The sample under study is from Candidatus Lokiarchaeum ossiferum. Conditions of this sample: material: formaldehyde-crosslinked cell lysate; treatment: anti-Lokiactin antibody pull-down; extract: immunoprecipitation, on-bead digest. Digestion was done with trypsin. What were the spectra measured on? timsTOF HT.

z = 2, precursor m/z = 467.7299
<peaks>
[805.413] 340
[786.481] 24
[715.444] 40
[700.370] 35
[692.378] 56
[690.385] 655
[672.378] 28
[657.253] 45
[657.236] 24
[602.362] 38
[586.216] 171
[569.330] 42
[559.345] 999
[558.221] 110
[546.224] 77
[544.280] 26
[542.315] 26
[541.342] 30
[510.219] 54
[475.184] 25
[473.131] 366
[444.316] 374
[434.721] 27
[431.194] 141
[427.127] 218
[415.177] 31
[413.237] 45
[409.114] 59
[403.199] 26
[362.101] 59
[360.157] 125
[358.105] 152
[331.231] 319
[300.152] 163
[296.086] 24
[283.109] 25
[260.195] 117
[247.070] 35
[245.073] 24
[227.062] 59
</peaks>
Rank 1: EDMDLAIK
Chance of being right: 0.99
Close rivals: n/a
Formula: C39H67N9O15S | Calculated mass: 933.4477 Da | Matched intensity: 81% | Bonds covered: 6 of 7 | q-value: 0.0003 | Order not shown by the fragments: I7-K8
What each peak is:
<peaks>
[805.413] 340 (y7)
[786.481] 24 (n/a)
[715.444] 40 (n/a)
[700.370] 35 (n/a)
[692.378] 56 (n/a)
[690.385] 655 (y6)
[672.378] 28 (y6-18)
[657.253] 45 (b6-18)
[657.236] 24 (n/a)
[602.362] 38 (n/a)
[586.216] 171 (b5-18)
[569.330] 42 (n/a)
[559.345] 999 (y5)
[558.221] 110 (n/a)
[546.224] 77 (n/a)
[544.280] 26 (n/a)
[542.315] 26 (y5-17)
[541.342] 30 (y5-18)
[510.219] 54 (n/a)
[475.184] 25 (int(DMDL))
[473.131] 366 (b4-18)
[444.316] 374 (y4)
[434.721] 27 (n/a)
[431.194] 141 (int(MDLA))
[427.127] 218 (n/a)
[415.177] 31 (n/a)
[413.237] 45 (int(DLAI))
[409.114] 59 (n/a)
[403.199] 26 (n/a)
[362.101] 59 (int(DMD))
[360.157] 125 (int(MDL))
[358.105] 152 (b3-18)
[331.231] 319 (y3)
[300.152] 163 (int(DLA))
[296.086] 24 (n/a)
[283.109] 25 (n/a)
[260.195] 117 (y2)
[247.070] 35 (n/a)
[245.073] 24 (b2)
[227.062] 59 (b2-18)
</peaks>